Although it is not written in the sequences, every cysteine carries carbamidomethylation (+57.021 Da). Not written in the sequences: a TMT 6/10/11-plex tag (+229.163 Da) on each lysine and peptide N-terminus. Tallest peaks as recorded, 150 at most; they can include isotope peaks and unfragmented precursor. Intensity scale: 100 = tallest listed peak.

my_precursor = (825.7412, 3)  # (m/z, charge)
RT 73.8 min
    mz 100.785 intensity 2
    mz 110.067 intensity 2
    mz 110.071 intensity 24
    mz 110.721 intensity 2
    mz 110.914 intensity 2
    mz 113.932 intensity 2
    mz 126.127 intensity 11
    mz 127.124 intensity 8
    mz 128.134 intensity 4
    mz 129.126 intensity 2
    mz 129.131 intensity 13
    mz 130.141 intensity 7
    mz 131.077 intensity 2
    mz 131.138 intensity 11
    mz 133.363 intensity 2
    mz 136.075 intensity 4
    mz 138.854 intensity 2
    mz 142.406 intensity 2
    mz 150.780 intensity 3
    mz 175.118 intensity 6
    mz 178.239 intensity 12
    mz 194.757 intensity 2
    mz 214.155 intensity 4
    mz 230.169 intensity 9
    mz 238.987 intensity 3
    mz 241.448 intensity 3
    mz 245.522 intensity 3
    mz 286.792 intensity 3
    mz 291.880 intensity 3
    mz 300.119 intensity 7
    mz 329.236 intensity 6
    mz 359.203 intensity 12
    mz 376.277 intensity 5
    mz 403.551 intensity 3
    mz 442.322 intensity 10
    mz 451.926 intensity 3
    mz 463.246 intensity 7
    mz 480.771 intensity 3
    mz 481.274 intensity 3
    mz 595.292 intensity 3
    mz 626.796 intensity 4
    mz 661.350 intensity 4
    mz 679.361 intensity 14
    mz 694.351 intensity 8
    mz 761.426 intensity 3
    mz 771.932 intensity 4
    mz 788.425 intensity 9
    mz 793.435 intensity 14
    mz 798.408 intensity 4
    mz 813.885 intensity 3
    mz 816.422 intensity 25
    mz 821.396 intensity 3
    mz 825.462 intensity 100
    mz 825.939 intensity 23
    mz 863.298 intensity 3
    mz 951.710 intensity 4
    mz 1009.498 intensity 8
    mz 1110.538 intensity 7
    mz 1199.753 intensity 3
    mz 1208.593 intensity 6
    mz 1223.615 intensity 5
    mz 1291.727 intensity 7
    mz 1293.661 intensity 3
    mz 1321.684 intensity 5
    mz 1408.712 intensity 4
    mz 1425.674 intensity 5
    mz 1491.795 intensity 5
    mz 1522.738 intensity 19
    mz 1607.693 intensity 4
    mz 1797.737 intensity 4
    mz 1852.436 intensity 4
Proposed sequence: FQSSHHPSDITSLDQYVER (very strong, 99%)
Chemical formula: C105[13C]4H164N29[15N]O36
Monoisotopic mass: 2474.2029 Da
Precursor error: -0.5 ppm
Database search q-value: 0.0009
Organism: Felis catus
Precursor neutral mass: 2474.202 Da
Order not fixed by the main ion series: F1-S4, S8-D9, S12-D14, Q15-E18
Fragment assignments:
816.422  b5
110.071  imm. H
1522.738  y13
679.361  b4
129.131  reporter
126.127  reporter
131.138  reporter
230.169  intact tag
788.425  a5
127.124  reporter
694.351  y5
1009.498  y8
1110.538  y9
130.141  reporter
300.119  internal PSD
175.118  y1
1223.615  y10
1425.674  y12
136.075  imm. Y
661.350  b4-18
128.134  reporter
626.796  b9^2
798.408  b5-18
821.396  y14-18^2
129.126  reporter

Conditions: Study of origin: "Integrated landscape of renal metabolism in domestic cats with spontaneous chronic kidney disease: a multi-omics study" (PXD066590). Organism(s): Felis catus. The sample: material: kidney cortex. Peptides were generated by digestion with trypsin. Run on Orbitrap Fusion Lumos.